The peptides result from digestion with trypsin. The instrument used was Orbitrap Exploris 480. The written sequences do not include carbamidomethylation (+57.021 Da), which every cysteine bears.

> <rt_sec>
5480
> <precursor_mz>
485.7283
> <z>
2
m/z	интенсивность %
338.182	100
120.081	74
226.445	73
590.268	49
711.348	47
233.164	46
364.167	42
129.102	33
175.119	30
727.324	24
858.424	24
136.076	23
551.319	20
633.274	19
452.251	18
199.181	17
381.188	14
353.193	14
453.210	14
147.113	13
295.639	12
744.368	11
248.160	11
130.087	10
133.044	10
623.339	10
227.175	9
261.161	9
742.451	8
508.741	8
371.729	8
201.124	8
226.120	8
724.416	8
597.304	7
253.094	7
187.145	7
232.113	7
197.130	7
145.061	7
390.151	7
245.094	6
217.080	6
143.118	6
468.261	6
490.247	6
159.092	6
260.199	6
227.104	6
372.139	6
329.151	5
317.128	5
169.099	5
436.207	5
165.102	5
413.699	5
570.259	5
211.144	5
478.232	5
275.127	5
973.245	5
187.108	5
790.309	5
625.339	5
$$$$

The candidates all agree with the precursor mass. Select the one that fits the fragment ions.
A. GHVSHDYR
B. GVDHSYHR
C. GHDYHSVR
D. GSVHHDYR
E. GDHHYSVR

Result: D, GSVHHDYR. Series b and y, matched ions: 7 for A, 1 for B, 1 for C, 11 for D and 1 for E.

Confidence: very high, 99%
Ion assignments:
- 136.076: imm. Y
- 145.061: b2
- 175.119: y1
- 226.120: b3-18
- 295.639: y4^2
- 338.182: y2
- 353.193: a4
- 364.167: y5^2
- 381.188: b4
- 390.151: int. HHD
- 413.699: y6^2
- 453.210: y3
- 590.268: y4
- 633.274: b6
- 727.324: y5